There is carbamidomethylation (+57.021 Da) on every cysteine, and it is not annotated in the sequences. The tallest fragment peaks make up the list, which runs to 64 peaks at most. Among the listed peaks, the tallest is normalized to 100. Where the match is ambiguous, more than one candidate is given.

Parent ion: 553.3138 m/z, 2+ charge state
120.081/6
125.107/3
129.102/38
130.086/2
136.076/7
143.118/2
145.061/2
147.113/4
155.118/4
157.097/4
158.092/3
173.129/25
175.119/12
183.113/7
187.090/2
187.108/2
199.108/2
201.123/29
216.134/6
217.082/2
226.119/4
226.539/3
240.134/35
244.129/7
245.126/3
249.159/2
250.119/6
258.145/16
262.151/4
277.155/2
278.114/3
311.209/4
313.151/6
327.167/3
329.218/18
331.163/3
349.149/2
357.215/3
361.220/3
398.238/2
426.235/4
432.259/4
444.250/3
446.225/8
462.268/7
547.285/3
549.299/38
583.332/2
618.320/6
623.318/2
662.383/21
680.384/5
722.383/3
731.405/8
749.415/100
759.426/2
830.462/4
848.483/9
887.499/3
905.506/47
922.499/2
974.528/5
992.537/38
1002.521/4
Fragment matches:
- 129.102: GV-CO internal
- 145.061: SG internal
- 157.097: GV internal
- 158.092: y1-NH3
- 173.129: a2
- 175.119: y1
- 183.113: b2-H2O
- 187.108: VS internal
- 201.123: b2
- 226.119: SGV-H2O internal
- 240.134: b3-H2O
- 244.129: SGV internal
- 245.126: y2-NH3
- 258.145: b3
- 262.151: y2
- 329.218: a4
- 331.163: SGVS internal
- 357.215: b4
- 361.220: y3
- 426.235: b5-H2O
- 444.250: b5
- 462.268: y4
- 549.299: y5
- 662.383: y6
- 731.405: y7-H2O
- 749.415: y7
- 848.483: y8
- 887.499: y9-H2O
- 905.506: y9
- 974.528: y10-H2O
- 992.537: y10
Top hit: LSGVSISTVSR
Match confidence: firm, 99%
Calculated monoisotopic mass: 1104.6139 Da
Matched intensity: 81%
Bonds covered: 10 of 10
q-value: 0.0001
Protein match: Transcriptional regulator (Ferpe_0153, H9U9W3)
Location: 12-22
Protein's organism: Fervidobacterium pennivorans

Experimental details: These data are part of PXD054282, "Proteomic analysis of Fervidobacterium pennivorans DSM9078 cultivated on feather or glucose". The sample comes from Fervidobacterium pennivorans DSM 9078. Sample details: strain: DSM 9078; genome: CP003260. Cleavage enzyme: trypsin. Mass spectrometer used: Orbitrap Exploris 480.